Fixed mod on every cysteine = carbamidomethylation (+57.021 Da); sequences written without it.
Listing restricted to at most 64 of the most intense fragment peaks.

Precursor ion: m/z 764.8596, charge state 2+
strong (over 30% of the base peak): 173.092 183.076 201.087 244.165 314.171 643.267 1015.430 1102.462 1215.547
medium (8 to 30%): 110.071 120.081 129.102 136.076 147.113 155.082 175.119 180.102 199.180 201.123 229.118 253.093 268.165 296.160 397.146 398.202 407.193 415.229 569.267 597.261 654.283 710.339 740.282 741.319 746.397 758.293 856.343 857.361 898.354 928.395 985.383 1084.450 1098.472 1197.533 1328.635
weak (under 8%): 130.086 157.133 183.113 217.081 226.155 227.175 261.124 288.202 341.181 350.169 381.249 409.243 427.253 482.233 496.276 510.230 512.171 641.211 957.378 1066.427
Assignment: EALLSSAVDHGSDEV
Conf.: 0.99
Could also be: none
Mods: none; Formula: C63H101N17O27; Theoretical neutral mass: 1527.7053 Da; Backbone bonds with an ion: 8 of 14; Protein: T-complex protein 1 subunit beta (CCT2, P78371); Species: Homo sapiens; Measured neutral mass: 1527.705 Da; Order not fixed by the main ion series: E1-A2, H10-V15
Peak identities: y6 = 643.267; y7 = 758.293; y8 = 857.361; y9 = 928.395; y10 = 1015.430; y11 = 1102.462; y12 = 1215.547; y13 = 1328.635; b2 = 201.087; b3 = 314.171; b4 = 427.253; y2-H2O = 229.118; y7-H2O = 740.282; y11-H2O = 1084.450; y12-H2O = 1197.533; b2-H2O = 183.076; b3-H2O = 296.160; b4-H2O = 409.243; b5-H2O = 496.276; a2 = 173.092; int LS-H2O = 183.113; int LL-CO = 199.180; int LS = 201.123; int LL = 227.175; int DH = 253.093; int DHGS = 397.146; Imm-H = 110.071

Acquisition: The sample derives from Homo sapiens. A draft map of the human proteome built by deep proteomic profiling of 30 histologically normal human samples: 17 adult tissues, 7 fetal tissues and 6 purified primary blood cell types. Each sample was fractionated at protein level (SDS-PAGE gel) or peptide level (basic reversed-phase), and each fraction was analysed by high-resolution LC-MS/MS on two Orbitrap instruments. Conditions of this sample: clinical group: histologically normal; time: adult; material: B cells; extract: SDS-PAGE gel protein fractionation; method: gel fractionation, LTQ Orbitrap Elite; fraction: 24. Fragmentation | HCD.